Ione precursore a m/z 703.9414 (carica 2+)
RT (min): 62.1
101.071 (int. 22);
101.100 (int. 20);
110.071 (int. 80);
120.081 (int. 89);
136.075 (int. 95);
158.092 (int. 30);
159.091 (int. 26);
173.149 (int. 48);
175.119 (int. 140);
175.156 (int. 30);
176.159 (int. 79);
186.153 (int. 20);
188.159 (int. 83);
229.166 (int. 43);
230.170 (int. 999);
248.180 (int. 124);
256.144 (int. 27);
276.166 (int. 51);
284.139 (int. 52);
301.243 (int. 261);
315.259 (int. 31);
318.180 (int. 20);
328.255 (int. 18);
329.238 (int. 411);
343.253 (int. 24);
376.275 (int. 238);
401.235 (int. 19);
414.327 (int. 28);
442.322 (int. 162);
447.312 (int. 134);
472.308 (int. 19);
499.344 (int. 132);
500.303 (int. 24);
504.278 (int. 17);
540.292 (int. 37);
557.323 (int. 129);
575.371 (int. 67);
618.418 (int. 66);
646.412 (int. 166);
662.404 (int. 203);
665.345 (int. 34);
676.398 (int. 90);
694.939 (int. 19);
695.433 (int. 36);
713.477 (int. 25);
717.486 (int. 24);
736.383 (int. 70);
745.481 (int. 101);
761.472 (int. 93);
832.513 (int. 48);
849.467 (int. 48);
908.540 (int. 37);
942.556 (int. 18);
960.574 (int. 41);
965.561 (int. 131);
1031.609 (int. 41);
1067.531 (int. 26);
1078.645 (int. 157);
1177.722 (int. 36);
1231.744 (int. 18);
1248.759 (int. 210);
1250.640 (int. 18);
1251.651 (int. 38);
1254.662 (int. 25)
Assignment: [+229.1629]-VLGFVSQAK[+229.1629]
Match probability: 0.99
Next best: -
Modifications: a TMT 6/10/11-plex tag on the N-terminus and a TMT 6/10/11-plex tag on K9
Monoisotopic mass: 1405.8699 Da
Protein match: Aldehyde dehydrogenase 9 family, member A1a, tandem duplicate 2 (ALDH9A1, A0A669CND6)
Protein positions: 350-358
Neutral mass: 1405.868 Da
Order not shown by the fragments: none
Matched peaks:
101.071 (int. 22) "imm Q";
101.100 (int. 20) "none";
110.071 (int. 80) "none";
120.081 (int. 89) "imm F";
136.075 (int. 95) "none";
158.092 (int. 30) "none";
159.091 (int. 26) "none";
173.149 (int. 48) "none";
175.119 (int. 140) "none";
175.156 (int. 30) "none";
176.159 (int. 79) "none";
186.153 (int. 20) "none";
188.159 (int. 83) "none";
229.166 (int. 43) "none";
230.170 (int. 999) "tag ion";
248.180 (int. 124) "none";
256.144 (int. 27) "none";
276.166 (int. 51) "none";
284.139 (int. 52) "none";
301.243 (int. 261) "a1";
315.259 (int. 31) "none";
318.180 (int. 20) "internal-LGF";
328.255 (int. 18) "none";
329.238 (int. 411) "b1";
343.253 (int. 24) "none";
376.275 (int. 238) "y1";
401.235 (int. 19) "none";
414.327 (int. 28) "a2";
442.322 (int. 162) "b2";
447.312 (int. 134) "y2";
472.308 (int. 19) "none";
499.344 (int. 132) "b3";
500.303 (int. 24) "none";
504.278 (int. 17) "none";
540.292 (int. 37) "none";
557.323 (int. 129) "none";
575.371 (int. 67) "y3";
618.418 (int. 66) "a4";
646.412 (int. 166) "b4";
662.404 (int. 203) "y4";
665.345 (int. 34) "none";
676.398 (int. 90) "none";
694.939 (int. 19) "p-18^2";
695.433 (int. 36) "p-17^2";
713.477 (int. 25) "none";
717.486 (int. 24) "a5";
736.383 (int. 70) "none";
745.481 (int. 101) "b5";
761.472 (int. 93) "y5";
832.513 (int. 48) "b6";
849.467 (int. 48) "none";
908.540 (int. 37) "y6";
942.556 (int. 18) "b7-18";
960.574 (int. 41) "b7";
965.561 (int. 131) "y7";
1031.609 (int. 41) "b8";
1067.531 (int. 26) "none";
1078.645 (int. 157) "y8";
1177.722 (int. 36) "none";
1231.744 (int. 18) "none";
1248.759 (int. 210) "none";
1250.640 (int. 18) "none";
1251.651 (int. 38) "none";
1254.662 (int. 25) "none"

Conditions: Source species: Oreochromis niloticus niloticus. Experimental condition: fraction: 10. Proteins were subjected to digestion with trypsin. Instrument: Q Exactive; fragmentation: HCD.